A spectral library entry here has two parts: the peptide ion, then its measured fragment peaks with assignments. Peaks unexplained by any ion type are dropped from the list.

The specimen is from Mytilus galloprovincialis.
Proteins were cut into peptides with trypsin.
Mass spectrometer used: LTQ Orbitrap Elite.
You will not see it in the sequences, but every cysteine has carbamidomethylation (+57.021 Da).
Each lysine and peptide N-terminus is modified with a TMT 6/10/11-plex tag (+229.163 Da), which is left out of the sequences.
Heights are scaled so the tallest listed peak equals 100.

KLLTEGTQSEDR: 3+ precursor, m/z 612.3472
158.092	20	y1-NH3
175.119	98	y1
230.170	100	whole tag
290.146	33	y2
559.434	46	a1
587.430	39	b1
672.516	42	a2
700.511	24	b2
792.349	38	y7
914.643	19	b4
1022.441	33	y9
1100.707	22	b6
1248.602	24	y11
1835.031	23	parent
Reliability: 99%

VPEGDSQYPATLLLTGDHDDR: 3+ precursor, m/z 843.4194
110.071	15	imm. H
136.075	100	imm. Y
141.102	16	int. PA-CO
169.097	28	int. PA
175.119	35	y1
215.139	10	int. TL
230.170	58	whole tag
252.134	40	int. PAT-H2O
270.144	38	int. PAT
290.146	60	y2
301.243	36	a1
329.238	94	b1
399.151	17	int. PEGD
525.201	10	y4-NH3
542.231	69	y4
555.332	30	b3
612.354	22	b4
714.276	10	y6
727.381	80	b5
786.414	10	a6
796.403	18	b6-H2O
814.412	38	b6
815.322	45	y7
914.475	47	a7
928.414	31	y8
942.470	93	b7
1041.493	24	y9
1077.540	18	a8
1105.535	27	b8
1154.575	11	y10
1423.710	37	y13
Reliability: 99%

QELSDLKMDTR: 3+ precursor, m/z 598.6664
158.093	6	y1-NH3
175.119	24	y1
230.171	49	whole tag
259.140	8	y2-NH3
276.167	100	y2
330.234	8	a1
358.229	12	b1
487.272	20	b2
600.356	6	b3
717.417	9	int. DLKM
802.415	27	b5
915.491	4	b6
992.577	5	y6
1244.759	4	a7
1272.753	5	b7
1518.827	11	b9
Reliability: 99%